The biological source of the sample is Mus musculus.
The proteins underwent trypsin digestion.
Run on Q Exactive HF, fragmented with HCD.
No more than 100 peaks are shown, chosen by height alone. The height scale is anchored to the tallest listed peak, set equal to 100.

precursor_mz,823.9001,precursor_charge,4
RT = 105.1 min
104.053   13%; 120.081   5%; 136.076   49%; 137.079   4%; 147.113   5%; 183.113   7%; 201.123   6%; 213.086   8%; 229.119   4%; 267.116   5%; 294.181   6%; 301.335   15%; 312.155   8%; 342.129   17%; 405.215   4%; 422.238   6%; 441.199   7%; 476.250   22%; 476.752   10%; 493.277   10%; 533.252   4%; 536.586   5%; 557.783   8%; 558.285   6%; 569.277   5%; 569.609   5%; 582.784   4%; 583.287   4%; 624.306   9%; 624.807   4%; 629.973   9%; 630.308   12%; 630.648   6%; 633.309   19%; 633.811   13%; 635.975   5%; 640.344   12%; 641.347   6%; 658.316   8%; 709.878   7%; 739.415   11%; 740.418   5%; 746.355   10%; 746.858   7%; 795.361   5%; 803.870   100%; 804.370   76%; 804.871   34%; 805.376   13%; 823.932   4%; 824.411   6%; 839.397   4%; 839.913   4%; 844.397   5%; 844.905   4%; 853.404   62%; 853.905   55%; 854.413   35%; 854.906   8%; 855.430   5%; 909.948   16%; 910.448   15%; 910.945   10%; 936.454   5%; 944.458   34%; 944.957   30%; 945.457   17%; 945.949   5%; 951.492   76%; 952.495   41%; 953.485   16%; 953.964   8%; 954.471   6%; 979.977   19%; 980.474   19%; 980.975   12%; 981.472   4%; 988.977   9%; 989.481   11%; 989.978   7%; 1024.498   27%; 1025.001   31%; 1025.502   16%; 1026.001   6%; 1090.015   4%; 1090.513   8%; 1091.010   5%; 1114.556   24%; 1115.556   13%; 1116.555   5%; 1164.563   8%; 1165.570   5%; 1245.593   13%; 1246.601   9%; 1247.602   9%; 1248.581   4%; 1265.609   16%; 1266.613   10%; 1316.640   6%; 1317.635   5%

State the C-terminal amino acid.
Lysine, symbol K.

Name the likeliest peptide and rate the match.
1. DLIDRHGEEVTPEDVLSAAMYPDVFAQFK (0.99)

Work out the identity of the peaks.
Imm-M = 104.053 | Imm-F = 120.081 | Imm-Y = 136.076 | Imm-Y isotope = 137.079 | y1 = 147.113 | a2 = 201.123 | int(PD) = 213.086 | b2 = 229.119 | y2 = 294.181 | int(PDV) = 312.155 | int(PED) = 342.129 | y3-NH3 = 405.215 | y3 = 422.238 | int(PEDV) = 441.199 | y8 2+ = 476.250 | y8 2+ isotope = 476.752 | y4 = 493.277 | b9 2+ = 533.252 | y9 2+ = 557.783 | y9 2+ isotope = 558.285 | b15 3+ = 569.277 | b15 3+ isotope = 569.609 | b10 2+ = 582.784 | b10 2+ isotope = 583.287 | b11-H2O 2+ = 624.306 | b11-H2O 2+ isotope = 624.807 | b11 2+ = 633.309 | b11 2+ isotope = 633.811 | b17 3+ = 635.975 | y5 = 640.344 | y5 isotope = 641.347 | int(PDVFAQ) = 658.316 | y6 = 739.415 | y6 isotope = 740.418 | b13 2+ = 746.355 | b13 2+ isotope = 746.858 | b14-NH3 2+ = 795.361 | b14 2+ = 803.870 | b14 2+ isotope = 804.370 | b14 2+ 2nd isotope = 804.871 | b14 2+ 3rd isotope = 805.376 | b15-H2O 2+ = 844.397 | b15-H2O 2+ isotope = 844.905 | b15 2+ = 853.404 | b15 2+ isotope = 853.905 | b15 2+ 2nd isotope = 854.413 | b16 2+ = 909.948 | b16 2+ isotope = 910.448 | b16 2+ 2nd isotope = 910.945 | b8 = 936.454 | b17-H2O 2+ = 944.458 | b17-H2O 2+ isotope = 944.957 | b17-H2O 2+ 2nd isotope = 945.457 | y8 = 951.492 | y8 isotope = 952.495 | b18-H2O 2+ = 979.977 | b18-H2O 2+ isotope = 980.474 | b18-H2O 2+ 2nd isotope = 980.975 | b18-H2O 2+ 3rd isotope = 981.472 | b18 2+ = 988.977 | b18 2+ isotope = 989.481 | b18 2+ 2nd isotope = 989.978 | b19 2+ = 1024.498 | b19 2+ isotope = 1025.001 | b19 2+ 2nd isotope = 1025.502 | b19 2+ 3rd isotope = 1026.001 | b20 2+ = 1090.015 | b20 2+ isotope = 1090.513 | b20 2+ 2nd isotope = 1091.010 | y9 = 1114.556 | y9 isotope = 1115.556 | y9 2nd isotope = 1116.555 | b10 = 1164.563 | b10 isotope = 1165.570 | y10 = 1245.593 | y10 isotope = 1246.601 | y10 2nd isotope = 1247.602 | b11-NH3 = 1248.581 | b11 = 1265.609 | b11 isotope = 1266.613 | y11 = 1316.640 | y11 isotope = 1317.635